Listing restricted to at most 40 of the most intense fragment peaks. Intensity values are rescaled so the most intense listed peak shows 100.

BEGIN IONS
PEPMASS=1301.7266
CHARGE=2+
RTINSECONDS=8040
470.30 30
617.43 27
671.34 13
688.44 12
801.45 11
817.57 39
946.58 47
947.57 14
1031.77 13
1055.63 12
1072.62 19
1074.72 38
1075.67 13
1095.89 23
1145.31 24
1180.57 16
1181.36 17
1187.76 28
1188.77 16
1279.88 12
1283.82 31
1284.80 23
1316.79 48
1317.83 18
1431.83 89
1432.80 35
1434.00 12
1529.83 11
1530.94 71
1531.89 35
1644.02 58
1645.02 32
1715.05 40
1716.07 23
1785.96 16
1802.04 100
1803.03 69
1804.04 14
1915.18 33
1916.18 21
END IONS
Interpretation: NQAVQFISALVDELKESIFPVVR
Probability: 90%
Modifications: none
Theoretical neutral mass: 2601.4166 Da
Precursor mass error: +8.5 ppm
Bonds covered: 17 of 22
Protein's organism: Homo sapiens
Order taken from the database: N1-Q2, S17-I18, P20-R23
Assigned peaks: y(4) = 470.30; y(5) = 617.43; b(6)-NH3 = 671.34; b(6) = 688.44; b(7) = 801.45; y(7) = 817.57; y(8) = 946.58; y(8)+i = 947.57; y(18)(2+) = 1031.77; b(10)-NH3 = 1055.63; b(10) = 1072.62; y(9) = 1074.72; y(9)+i = 1075.67; y(19)(2+) = 1095.89; y(20)(2+) = 1145.31; y(21)(2+) = 1180.57; y(10) = 1187.76; y(10)+i = 1188.77; y(11) = 1316.79; y(11)+i = 1317.83; y(12) = 1431.83; y(12)+i = 1432.80; y(13) = 1530.94; y(13)+i = 1531.89; y(14) = 1644.02; y(14)+i = 1645.02; y(15) = 1715.05; y(15)+i = 1716.07; b(16) = 1785.96; y(16) = 1802.04; y(16)+i = 1803.03; y(17) = 1915.18; y(17)+i = 1916.18

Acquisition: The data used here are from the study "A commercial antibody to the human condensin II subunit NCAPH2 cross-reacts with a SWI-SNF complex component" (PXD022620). The sample was sourced from Homo sapiens. Sample conditions: extract: on-bead tryptic digest of immunoprecipitate; method: Orbitrap Fusion Lumos, 50 cm C18 column. Digestion enzyme: trypsin. Which fragmentation method? CID. The fragment scans are low resolution (about ±0.5 m/z).